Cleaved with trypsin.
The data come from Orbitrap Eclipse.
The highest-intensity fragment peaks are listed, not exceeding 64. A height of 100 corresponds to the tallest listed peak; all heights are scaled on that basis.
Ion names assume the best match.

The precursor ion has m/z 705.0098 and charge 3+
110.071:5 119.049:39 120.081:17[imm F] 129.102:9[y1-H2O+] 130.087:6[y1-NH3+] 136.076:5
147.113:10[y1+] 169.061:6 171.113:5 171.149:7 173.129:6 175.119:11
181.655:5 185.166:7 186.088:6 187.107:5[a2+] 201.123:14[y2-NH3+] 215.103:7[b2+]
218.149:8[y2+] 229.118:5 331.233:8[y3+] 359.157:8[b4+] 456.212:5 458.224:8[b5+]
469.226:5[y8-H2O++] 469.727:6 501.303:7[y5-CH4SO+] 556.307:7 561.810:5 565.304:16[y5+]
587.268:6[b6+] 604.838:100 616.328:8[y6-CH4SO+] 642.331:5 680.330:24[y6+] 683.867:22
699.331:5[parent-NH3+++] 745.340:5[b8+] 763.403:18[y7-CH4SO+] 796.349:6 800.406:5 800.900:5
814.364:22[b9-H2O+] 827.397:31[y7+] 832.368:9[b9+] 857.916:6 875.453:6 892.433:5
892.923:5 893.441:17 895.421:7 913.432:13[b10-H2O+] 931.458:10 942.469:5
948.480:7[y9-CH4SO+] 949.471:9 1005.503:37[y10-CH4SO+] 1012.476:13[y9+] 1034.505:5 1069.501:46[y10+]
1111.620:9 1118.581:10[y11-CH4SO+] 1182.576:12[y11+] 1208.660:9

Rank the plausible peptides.
VDSGVETGSVIGGQFDSM(+15.99)LAK, 0.99

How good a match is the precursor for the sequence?
The calculated m/z equals 705.0088; accordingly, the error equals +1.5 ppm.

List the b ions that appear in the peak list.
b2, b4, b5, b6, b8 and b9.

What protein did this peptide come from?
Biotin-dependent acyl-coenzyme A carboxylase alpha3 subunit (accA3, P96890), residues 377 to 397.